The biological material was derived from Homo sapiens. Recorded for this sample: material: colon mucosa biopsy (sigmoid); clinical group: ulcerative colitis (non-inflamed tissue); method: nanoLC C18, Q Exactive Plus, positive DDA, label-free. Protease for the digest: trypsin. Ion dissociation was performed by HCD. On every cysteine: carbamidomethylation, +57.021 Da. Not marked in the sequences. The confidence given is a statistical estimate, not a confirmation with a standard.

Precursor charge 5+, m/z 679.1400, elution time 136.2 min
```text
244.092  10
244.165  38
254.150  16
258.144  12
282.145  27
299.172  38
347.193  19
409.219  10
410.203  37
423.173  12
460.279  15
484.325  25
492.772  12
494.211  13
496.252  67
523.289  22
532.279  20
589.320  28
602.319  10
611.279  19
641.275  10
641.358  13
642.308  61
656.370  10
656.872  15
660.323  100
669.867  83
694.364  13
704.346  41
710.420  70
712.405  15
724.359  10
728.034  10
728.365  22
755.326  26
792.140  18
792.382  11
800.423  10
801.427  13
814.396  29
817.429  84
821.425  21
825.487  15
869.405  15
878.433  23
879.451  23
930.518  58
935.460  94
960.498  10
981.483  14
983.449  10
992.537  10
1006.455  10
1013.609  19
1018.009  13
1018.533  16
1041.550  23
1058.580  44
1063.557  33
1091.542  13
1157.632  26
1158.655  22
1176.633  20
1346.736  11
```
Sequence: ILNNGHAFNVEFDDSQDKAVLKGGPLDGTYR selected as M+1
Posterior probability: 0.75
Also possible: ILNN[+0.9840]GHAFNVEFDDSQDKAVLKGGPLDGTYR (0.10)
Protein: Carbonic anhydrase 2 (CA2, P00918)
Organism: Homo sapiens
Measured neutral mass: 3390.664 Da (M+1 peak)
Fragment ions, assuming the first: y4 496.252 | y5 611.279 | y6 724.359 | y7 821.425 | y8 878.433 | y9 935.460 | y10 1063.557 | y10++ 532.279 | y11 1176.633 | y13 1346.736 | y17+++ 602.319 | y18++ 960.498 | y19++ 1018.009 | y20++ 1091.542 | y20+++ 728.034 | b9 981.483 | internal-NNGH 423.173 | y20+++ iso1 728.365